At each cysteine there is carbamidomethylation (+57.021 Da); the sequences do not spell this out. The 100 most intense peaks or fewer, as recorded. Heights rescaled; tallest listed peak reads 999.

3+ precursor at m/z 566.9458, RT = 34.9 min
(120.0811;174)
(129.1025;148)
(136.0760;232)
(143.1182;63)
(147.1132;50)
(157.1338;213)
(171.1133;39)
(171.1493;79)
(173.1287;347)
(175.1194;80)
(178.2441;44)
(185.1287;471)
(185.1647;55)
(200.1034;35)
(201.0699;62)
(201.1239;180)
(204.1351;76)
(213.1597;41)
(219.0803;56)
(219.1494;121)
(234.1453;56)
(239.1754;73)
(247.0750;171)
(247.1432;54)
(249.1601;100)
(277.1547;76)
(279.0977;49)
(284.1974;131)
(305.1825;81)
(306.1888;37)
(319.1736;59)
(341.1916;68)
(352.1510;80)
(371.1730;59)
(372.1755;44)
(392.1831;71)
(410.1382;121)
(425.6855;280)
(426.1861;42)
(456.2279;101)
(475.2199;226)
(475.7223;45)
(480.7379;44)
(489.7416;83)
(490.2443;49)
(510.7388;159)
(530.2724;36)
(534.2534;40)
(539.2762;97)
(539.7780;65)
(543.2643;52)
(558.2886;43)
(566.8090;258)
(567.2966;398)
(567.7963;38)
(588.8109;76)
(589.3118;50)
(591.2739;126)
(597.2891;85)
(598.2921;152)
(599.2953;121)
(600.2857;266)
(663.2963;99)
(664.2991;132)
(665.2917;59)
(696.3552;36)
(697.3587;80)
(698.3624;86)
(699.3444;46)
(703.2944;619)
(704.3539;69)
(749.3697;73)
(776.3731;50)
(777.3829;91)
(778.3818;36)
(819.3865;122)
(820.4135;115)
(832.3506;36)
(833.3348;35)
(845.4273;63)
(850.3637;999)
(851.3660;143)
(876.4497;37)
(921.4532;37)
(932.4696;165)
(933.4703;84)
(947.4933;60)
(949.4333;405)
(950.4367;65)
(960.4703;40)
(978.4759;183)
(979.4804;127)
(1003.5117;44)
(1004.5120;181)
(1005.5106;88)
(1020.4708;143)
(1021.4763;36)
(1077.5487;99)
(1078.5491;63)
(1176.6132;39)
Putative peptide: MDYIVVGTAGHVDHGK (confidence 0.99)
Bond coverage: 11 of 15; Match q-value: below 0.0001; Protein: Selenocysteine-specific elongation factor (selB, Q46455); Location: 1-16
Annotation:
  129.1025 y1-18
  136.0760 Y immonium
  147.1132 y1
  204.1351 y2
  219.0803 a2
  247.0750 b2
  341.1916 y3
  410.1382 b3
  480.7379 y10-18^2
  489.7416 y10^2
  490.2443 y10^2+i
  530.2724 y11-18^2
  539.2762 y11^2
  539.7780 y11^2+i
  588.8109 y12^2
  589.3118 y12^2+i
  749.3697 y7
  820.4135 y8
  921.4532 y9
  960.4703 y10-18
  978.4759 y10
  979.4804 y10+i
  1077.5487 y11
  1078.5491 y11+i
  1176.6132 y12
Likely also present: EGTFVYETGK [z=2] - y3 305.1825, b5 534.2534, y5 597.2891, y6 696.3552

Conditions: Source species: Moorella thermoacetica ATCC 39073. The sample: strain: ATCC 39073. The protease used was trypsin. The instrument was Orbitrap Fusion Lumos, and the fragmentation method was HCD.